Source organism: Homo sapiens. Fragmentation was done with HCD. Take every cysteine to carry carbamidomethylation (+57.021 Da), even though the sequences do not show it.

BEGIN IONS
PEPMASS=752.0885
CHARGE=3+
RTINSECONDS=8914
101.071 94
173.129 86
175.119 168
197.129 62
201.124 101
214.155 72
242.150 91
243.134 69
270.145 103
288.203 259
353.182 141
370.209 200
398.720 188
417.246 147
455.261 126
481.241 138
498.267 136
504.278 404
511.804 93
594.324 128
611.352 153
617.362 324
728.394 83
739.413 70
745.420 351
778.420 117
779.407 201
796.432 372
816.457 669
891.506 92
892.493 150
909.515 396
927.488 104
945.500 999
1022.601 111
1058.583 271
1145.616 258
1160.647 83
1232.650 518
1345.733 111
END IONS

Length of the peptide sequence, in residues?
The peptide has 20 residues.

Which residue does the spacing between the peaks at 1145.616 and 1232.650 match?
The step is 87.034; serine (S) has residue mass 87.032 and matches it.

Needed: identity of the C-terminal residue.
R = arginine.

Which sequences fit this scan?
QLQQIQGLISSIEAQLSELR [99%]

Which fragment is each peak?
101.071 [a1], 173.129 [int IS-CO], 175.119 [y1], 201.124 [int IS], 214.155 [a2], 242.150 [b2], 243.134 [int IE], 288.203 [y2], 353.182 [b3-NH3], 370.209 [b3], 417.246 [y3], 481.241 [b4-NH3], 498.267 [b4], 504.278 [y4], 594.324 [b5-NH3], 611.352 [b5], 617.362 [y5], 728.394 [y6-NH3], 739.413 [b6], 745.420 [y6], 778.420 [b7-H2O], 779.407 [b7-NH3], 796.432 [b7], 816.457 [y7], 891.506 [b8-H2O], 892.493 [b8-NH3], 909.515 [b8], 927.488 [y8-H2O], 945.500 [y8], 1022.601 [b9], 1058.583 [y9], 1145.616 [y10], 1232.650 [y11], 1345.733 [y12]

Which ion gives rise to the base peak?
mz=945.500; ion=y8; description=the last 8 residues (EAQLSELR), charge 1+

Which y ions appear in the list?
y1, y2, y3, y4, y5, y6, y7, y8, y9, y10, y11 and y12.

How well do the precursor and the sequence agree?
Calc. m/z 752.0849, error +4.8 ppm.

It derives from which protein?
Keratin, type I cytoskeletal 13 (KRT13, P13646), residues 359 to 378.